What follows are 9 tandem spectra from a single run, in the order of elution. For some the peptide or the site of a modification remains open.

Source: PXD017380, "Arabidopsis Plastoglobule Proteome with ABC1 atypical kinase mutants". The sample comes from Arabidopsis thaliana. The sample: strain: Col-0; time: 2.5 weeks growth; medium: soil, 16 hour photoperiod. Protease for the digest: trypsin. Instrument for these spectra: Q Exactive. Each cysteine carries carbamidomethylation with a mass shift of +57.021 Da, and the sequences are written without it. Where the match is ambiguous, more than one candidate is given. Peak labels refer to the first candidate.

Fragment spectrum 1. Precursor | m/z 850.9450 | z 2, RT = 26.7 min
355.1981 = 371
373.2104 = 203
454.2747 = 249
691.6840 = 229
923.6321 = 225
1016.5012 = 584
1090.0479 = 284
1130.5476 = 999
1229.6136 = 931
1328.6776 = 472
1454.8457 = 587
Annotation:
1016.5012  y11+
1130.5476  y12+
1229.6136  y13+
1328.6776  y14+
373.2104  b4+
355.1981  b4-H2O+
Top hit: VTATVVNGGGLSTGENPK - toss-up
Precursor neutral mass: 1699.875 Da

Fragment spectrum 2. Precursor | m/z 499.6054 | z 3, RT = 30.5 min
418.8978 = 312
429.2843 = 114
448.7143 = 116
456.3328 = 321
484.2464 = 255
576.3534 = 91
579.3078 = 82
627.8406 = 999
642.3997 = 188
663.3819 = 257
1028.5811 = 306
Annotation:
642.3997  y5+
1028.5811  y8+
579.3078  y9++
627.8406  y10++
418.8978  y10+++
Top hit: LEPEEKEWPVLK - very likely
PTMs: none; Matched intensity: 62%; Cleavages seen: 4 of 11; Precursor neutral mass: 1495.794 Da; Residues whose order the peaks leave open: L1-E2, E5-E7, W8-K12

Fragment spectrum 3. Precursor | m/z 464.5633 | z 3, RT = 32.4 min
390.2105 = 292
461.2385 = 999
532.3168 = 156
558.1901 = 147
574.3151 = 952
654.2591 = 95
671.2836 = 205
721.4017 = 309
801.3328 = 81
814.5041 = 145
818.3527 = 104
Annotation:
390.2105  y3+
721.4017  y6+
671.2836  b6+
818.3527  b7+
654.2591  b6-NH3+
801.3328  b7-NH3+
Top hit: ENPGCLFIATNR - very likely
PTMs: only the fixed ones; Matched intensity: 31%; Cleavages seen: 3 of 11; Precursor neutral mass: 1390.668 Da; Residues whose order the peaks leave open: E1-L6, I8-A9, T10-R12

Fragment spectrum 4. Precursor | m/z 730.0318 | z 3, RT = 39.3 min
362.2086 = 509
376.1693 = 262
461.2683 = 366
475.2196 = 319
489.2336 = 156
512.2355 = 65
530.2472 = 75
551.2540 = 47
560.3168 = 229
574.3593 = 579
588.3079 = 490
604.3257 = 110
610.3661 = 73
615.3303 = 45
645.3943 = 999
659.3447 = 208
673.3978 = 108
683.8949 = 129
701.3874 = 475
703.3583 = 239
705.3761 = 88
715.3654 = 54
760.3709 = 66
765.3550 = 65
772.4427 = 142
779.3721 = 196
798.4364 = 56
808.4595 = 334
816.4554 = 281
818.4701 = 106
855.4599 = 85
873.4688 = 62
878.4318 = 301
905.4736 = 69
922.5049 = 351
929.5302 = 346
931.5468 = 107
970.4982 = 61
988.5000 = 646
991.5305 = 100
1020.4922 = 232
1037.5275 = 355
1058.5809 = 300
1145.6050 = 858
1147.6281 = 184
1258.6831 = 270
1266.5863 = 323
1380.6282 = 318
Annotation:
362.2086  y4+
461.2683  y5+
574.3593  y6+
645.3943  y7+
808.4595  y8+
922.5049  y9+
1037.5275  y10+
489.2336  b4+
588.3079  b5+
701.3874  b6+
873.4688  b8+
988.5000  b9+
1266.5863  b11+
1380.6282  b12+
905.4736  y9-NH3+
1020.4922  y10-NH3+
855.4599  b8-H2O+
970.4982  b9-H2O+
673.3978  a6+
475.2196  int. PYDV
659.3447  int. PYDVIA
Top hit: LPYDVIATDYDNYALVSGAK - near certain
PTMs: none; Matched intensity: 60%; Cleavages seen: 12 of 19; Precursor neutral mass: 2187.074 Da; Residues whose order the peaks leave open: L1-D4, A7-T8, S17-K20
Further peaks fit a co-eluting peptide: AEISELITQLESK (2+, m/z 730.90): b5+ 530.2472, y6+ 705.3761, y8+ 931.5468, y10+ 1147.6281

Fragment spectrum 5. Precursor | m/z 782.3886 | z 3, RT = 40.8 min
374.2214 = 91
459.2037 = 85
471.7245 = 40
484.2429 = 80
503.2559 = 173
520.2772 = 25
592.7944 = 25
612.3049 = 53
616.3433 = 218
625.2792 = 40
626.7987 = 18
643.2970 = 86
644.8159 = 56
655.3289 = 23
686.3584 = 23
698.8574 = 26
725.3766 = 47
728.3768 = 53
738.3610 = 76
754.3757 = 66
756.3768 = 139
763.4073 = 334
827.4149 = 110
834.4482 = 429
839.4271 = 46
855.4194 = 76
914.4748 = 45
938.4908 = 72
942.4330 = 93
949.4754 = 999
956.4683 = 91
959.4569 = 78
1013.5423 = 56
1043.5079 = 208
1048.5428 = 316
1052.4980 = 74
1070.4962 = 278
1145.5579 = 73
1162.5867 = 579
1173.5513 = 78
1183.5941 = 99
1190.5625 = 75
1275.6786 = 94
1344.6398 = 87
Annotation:
374.2214  y3+
503.2559  y4+
616.3433  y5+
763.4073  y6+
834.4482  y7+
949.4754  y8+
1048.5428  y9+
1162.5867  y10+
1275.6786  y11+
1052.4980  y19++
459.2037  b5+
643.2970  b7+
756.3768  b8+
827.4149  b9+
942.4330  b10+
1070.4962  b11+
1183.5941  b12+
1145.5579  y10-NH3+
1043.5079  y19-H2O++
625.2792  b7-H2O+
738.3610  b8-H2O+
728.3768  a8+
484.2429  int. PSIAD
612.3049  int. PSIADQ
Top hit: LAGGCPSIADQLNVDAFLEQAR - near certain
PTMs: only the fixed ones; Matched intensity: 82%; Cleavages seen: 15 of 21; Precursor neutral mass: 2344.144 Da; Residues whose order the peaks leave open: L1-G3, G4-C5, P6-S7, Q20-R22
Further peaks fit a co-eluting peptide: FAGPFSTTSFSTNAK (2+, m/z 781.88): y5+ 520.2772, y7+ 754.3757, y8+ 855.4194, y9+ 956.4683, y13+ 1344.6398

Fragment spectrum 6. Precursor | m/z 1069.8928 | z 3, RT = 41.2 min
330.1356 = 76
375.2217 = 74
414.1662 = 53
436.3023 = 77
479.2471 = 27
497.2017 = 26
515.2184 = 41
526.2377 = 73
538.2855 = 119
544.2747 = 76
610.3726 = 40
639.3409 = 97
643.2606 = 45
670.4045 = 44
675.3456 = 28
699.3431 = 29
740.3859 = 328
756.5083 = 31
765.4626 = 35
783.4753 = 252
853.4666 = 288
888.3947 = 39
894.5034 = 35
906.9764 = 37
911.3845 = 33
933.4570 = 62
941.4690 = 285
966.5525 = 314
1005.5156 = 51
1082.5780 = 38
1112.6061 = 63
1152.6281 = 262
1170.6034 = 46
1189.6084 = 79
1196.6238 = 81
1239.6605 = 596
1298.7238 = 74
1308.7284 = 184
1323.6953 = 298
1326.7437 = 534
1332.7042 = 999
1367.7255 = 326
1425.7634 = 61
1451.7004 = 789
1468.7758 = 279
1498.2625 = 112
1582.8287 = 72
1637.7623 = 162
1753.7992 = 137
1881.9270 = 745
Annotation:
375.2217  y3+
538.2855  y4+
639.3409  y5+
740.3859  y6+
853.4666  y7+
966.5525  y8+
1152.6281  y9+
1239.6605  y10+
1367.7255  y11+
1468.7758  y12+
1582.8287  y13+
1881.9270  y16+
941.4690  y16++
1332.7042  y23++
544.2747  b5+
1326.7437  b12+
1170.6034  y20-NH3++
1323.6953  y23-H2O++
1196.6238  b11-NH3+
1308.7284  b12-H2O+
414.1662  int. PSDN
Top hit: TISNQPPLKFSLPSDNTQSWLLTTYLDK - very likely
PTMs: none; Matched intensity: 70%; Cleavages seen: 13 of 27; Precursor neutral mass: 3206.657 Da; Residues whose order the peaks leave open: T1-Q5, P6-L12, P13-D15, L26-K28

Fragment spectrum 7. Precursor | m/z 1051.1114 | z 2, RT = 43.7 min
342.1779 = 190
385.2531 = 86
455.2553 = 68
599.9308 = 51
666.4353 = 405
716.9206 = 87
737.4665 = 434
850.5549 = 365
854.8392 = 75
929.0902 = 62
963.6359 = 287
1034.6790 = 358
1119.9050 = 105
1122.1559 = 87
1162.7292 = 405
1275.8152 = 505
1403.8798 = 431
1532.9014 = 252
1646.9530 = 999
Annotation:
385.2531  y3+
666.4353  y6+
737.4665  y7+
850.5549  y8+
963.6359  y9+
1034.6790  y10+
1162.7292  y11+
1275.8152  y12+
1403.8798  y13+
1532.9014  y14+
1646.9530  y15+
342.1779  b3+
455.2553  b4+
Top hit: NININEQLQALIAPAILPR - near certain
PTMs: none; Matched intensity: 91%; Cleavages seen: 12 of 18; Precursor neutral mass: 2100.208 Da; Residues whose order the peaks leave open: N1-N3, P14-I16, L17-R19

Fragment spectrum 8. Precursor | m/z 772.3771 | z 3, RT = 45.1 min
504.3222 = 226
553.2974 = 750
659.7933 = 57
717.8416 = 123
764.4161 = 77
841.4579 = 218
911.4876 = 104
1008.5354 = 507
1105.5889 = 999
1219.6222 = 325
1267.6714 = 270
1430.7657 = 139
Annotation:
764.4161  y6+
911.4876  y7+
1008.5354  y8+
1105.5889  y9+
553.2974  y9++
1219.6222  y10+
Top hit: DGVSFEVAQYNPPFTLPFMR - very likely
PTMs: none; Matched intensity: 73%; Cleavages seen: 5 of 19; Precursor neutral mass: 2314.109 Da; Residues whose order the peaks leave open: D1-Y10, T15-R20

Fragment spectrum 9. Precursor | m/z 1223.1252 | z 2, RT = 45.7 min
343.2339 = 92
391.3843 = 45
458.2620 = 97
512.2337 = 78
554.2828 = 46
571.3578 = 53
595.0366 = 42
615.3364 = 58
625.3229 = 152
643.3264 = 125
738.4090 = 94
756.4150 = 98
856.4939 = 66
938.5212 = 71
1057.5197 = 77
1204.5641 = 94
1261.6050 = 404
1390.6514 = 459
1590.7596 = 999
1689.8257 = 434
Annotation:
343.2339  y3+
458.2620  y4+
1057.5197  y10+
1204.5641  y11+
1261.6050  y12+
1390.6514  y13+
1590.7596  y15+
1689.8257  y16+
643.3264  b6+
756.4150  b7+
554.2828  b5-H2O+
625.3229  b6-H2O+
738.4090  b7-H2O+
938.5212  b9-H2O+
615.3364  a6+
Top hit: SIIEEALVTVEGFNGGEEIDPVK - very likely
PTMs: none; Matched intensity: 92%; Cleavages seen: 9 of 22; Precursor neutral mass: 2444.236 Da; Residues whose order the peaks leave open: S1-A6, T9-V10, N14-I19, P21-K23